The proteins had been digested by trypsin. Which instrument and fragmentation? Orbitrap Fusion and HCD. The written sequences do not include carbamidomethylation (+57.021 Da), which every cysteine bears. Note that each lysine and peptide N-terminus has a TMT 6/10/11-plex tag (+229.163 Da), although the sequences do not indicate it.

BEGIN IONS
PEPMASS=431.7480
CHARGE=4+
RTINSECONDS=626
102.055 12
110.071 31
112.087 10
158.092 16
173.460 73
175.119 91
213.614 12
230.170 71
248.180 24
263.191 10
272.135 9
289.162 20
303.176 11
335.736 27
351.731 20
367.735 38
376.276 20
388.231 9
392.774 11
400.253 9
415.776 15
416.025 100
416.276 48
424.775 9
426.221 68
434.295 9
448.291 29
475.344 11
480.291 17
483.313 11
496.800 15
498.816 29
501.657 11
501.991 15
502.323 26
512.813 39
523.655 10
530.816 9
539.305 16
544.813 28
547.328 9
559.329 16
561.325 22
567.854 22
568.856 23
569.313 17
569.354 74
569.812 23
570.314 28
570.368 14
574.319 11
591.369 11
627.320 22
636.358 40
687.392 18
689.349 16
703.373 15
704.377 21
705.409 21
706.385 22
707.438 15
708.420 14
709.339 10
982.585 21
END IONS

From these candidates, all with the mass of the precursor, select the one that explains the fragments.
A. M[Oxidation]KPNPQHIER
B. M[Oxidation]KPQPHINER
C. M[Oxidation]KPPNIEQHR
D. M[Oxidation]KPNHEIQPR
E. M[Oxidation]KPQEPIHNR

E fits best. Matched b and y ions per candidate: 2 for A, 3 for B, 2 for C, 2 for D and 9 for E.

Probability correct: 0.99
Fragment ions:
175.119  y1
289.162  y2
426.221  y3
213.614  y3^2
539.305  y4
636.358  y5
367.735  b2^2
480.291  b4^2
544.813  b5^2
158.092  y1-NH3
272.135  y2-NH3
102.055  imm E
110.071  imm H
112.087  imm R-NH3
230.170  intact tag